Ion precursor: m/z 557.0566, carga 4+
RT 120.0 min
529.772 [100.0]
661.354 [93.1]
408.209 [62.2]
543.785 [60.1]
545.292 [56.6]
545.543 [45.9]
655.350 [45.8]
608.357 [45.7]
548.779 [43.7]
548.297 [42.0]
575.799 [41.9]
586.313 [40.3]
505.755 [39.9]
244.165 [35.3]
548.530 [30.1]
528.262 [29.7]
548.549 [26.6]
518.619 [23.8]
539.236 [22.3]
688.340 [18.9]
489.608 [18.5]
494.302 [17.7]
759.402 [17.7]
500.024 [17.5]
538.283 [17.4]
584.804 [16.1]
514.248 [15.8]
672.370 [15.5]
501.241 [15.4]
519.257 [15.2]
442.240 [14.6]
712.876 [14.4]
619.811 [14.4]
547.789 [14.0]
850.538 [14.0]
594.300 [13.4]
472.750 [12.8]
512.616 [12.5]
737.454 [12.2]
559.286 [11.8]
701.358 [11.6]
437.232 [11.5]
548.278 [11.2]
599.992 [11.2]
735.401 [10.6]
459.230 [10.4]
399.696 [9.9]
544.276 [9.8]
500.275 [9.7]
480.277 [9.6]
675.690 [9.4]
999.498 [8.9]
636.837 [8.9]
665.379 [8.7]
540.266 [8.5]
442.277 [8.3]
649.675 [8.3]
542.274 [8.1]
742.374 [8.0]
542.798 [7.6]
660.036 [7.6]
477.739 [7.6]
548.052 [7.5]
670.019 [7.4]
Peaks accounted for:
mz,ion
244.17,y2 +PK
559.29,y4 +WE
672.37,y5 +L
759.40,y6 +S
505.76,y8^2 +NH
619.81,y10^2 +LD
688.34,y11^2 +H
459.23,y11^3
599.99,y15^3
737.45,b7
850.54,b8 +I
494.30,b9^2 +H
608.36,b11^2 +LD
665.38,b12^2 +N
489.61,b13^3 +H
518.62,b14^3 +S
661.35,b17^3 +LWE
655.35,y5-NH3
742.37,y6-NH3
Candidate: N[Deamidated]AIKPVLIHLDNHSLWEPK
Estimated probability: 0.90
Not ruled out: none close
Formula: C103H161N27O28; Matched intensity: 32%; Protein match: Protein EFR3 homolog B (Efr3b, Q6ZQ18); Organism: Mus musculus; Neutral mass: 2224.197 Da; Order not fixed by the main ion series: N1-K4, P5-L7, L10-D11, W16-E17, P18-K19

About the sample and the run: Taxonomy: Mus musculus. The sample: material: hippocampal synaptosomes; treatment: DSSO cross-linking. Enzyme: trypsin. Spectra were acquired by CID fragmentation; the instrument was LTQ Orbitrap.